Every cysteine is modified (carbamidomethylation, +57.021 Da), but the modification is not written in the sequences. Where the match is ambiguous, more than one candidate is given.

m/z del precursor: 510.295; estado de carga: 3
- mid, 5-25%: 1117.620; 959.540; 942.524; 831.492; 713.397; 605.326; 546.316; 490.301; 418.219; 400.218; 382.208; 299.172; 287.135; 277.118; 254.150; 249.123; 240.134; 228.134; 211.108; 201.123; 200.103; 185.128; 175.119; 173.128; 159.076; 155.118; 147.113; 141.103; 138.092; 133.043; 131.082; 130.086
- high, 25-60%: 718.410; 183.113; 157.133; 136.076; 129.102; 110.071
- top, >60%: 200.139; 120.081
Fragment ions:
147.113,y1
490.301,y4
605.326,y5
718.410,y6
831.492,y7
1117.620,y10
228.134,b2
299.172,b3
129.102,y1-18
130.086,y1-17
942.524,y8-17
211.108,b2-17
200.139,a2
287.135,internal-SAQ
400.218,internal-LSAQ
Top candidate: NLALSAQLLDTNKK, probability 0.99
PTMs: none; Formula: C66H117N19O22; Bond coverage: 8 of 13; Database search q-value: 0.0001; Protein match: Fe(2+) transporter FeoB (feoB, O25396); Position in protein: 97-110; Protein's organism: Helicobacter pylori; Order not fixed by the main ion series: N1-L2, S5-Q7, T11-K13

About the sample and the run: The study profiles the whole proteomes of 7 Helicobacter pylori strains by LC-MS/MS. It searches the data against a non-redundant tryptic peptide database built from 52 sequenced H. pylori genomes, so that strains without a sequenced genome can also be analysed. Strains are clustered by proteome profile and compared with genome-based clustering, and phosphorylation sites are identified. Recorded for this sample: organism: Helicobacter pylori. The protease used was trypsin.